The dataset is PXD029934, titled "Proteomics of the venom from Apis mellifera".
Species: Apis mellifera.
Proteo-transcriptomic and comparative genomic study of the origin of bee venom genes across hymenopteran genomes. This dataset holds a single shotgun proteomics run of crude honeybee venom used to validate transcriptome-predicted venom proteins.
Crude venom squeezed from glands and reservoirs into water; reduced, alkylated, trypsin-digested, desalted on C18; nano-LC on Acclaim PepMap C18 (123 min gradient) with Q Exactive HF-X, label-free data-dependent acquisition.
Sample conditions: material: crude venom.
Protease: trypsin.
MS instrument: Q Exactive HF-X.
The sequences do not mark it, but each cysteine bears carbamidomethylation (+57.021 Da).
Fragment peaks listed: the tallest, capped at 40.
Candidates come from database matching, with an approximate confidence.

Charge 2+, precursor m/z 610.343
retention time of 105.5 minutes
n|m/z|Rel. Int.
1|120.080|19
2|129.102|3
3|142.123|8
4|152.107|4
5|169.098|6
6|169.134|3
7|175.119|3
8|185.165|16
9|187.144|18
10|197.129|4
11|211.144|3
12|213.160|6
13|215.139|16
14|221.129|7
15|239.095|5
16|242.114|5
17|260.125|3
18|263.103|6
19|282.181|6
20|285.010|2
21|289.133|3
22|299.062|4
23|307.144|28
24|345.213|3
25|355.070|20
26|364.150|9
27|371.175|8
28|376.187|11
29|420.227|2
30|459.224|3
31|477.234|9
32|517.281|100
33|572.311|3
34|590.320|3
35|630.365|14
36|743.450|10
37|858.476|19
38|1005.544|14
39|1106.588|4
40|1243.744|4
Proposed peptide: LTFDLIPICK (secure, 99%)
PTMs: only the fixed ones
Share of listed intensity explained: 75%
Cleavages seen: 8 of 9
Protein match: Cysteine proteinase CG12163 isoform X1 (408851, A0A7M7GV42)
Taxon: Apis mellifera
Precursor neutral mass: 1218.671 Da
Peak assignments: 517.281 is y4 | 307.144 is y2 | 858.476 is y7 | 120.080 is imm(F) | 187.144 is a2 | 215.139 is b2 | 1005.544 is y8 | 630.365 is y5 | 376.187 is internal FDL | 743.450 is y6 | 477.234 is b4 | 364.150 is internal TFD | 371.175 is internal PIC | 263.103 is internal FD | 197.129 is b2-18 | 1106.588 is y9 | 590.320 is b5 | 129.102 is y1-18 | 211.144 is internal IP | 572.311 is b5-18 | 289.133 is y2-18 | 459.224 is b4-18 | 420.227 is y3